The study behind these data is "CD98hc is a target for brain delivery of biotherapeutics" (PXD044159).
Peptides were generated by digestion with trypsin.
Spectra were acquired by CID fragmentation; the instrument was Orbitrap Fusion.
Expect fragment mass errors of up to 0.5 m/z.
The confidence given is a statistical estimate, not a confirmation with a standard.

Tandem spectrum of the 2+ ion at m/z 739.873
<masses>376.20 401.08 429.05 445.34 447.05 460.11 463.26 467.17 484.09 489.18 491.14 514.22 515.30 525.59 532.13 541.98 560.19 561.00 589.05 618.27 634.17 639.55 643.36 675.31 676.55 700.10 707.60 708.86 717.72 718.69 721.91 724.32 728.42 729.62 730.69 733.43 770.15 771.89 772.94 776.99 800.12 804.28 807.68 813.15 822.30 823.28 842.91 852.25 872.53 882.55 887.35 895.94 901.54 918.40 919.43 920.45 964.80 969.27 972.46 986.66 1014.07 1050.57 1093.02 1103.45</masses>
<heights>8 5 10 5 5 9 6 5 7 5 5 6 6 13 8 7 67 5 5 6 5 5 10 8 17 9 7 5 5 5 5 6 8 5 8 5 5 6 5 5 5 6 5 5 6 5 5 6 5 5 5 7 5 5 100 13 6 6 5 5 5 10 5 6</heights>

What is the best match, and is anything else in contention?
ADIEMPFDPSK(+229.16)
ID confidence: very strong, 99%

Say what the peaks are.
376.20  y1
463.26  y2
675.31  y4
822.30  y5
919.43  y6
460.11  y6^2
1050.57  y7
525.59  y7^2
429.05  b4
1103.45  b10
401.08  a4
560.19  y3 or b5
920.45  y6 13C

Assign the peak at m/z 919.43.
The m/z 919.43 peak is y6, meaning the last 6 residues (PFDPSK), charge 1+.

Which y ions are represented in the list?
y1, y2, y4, y5, y6 and y7.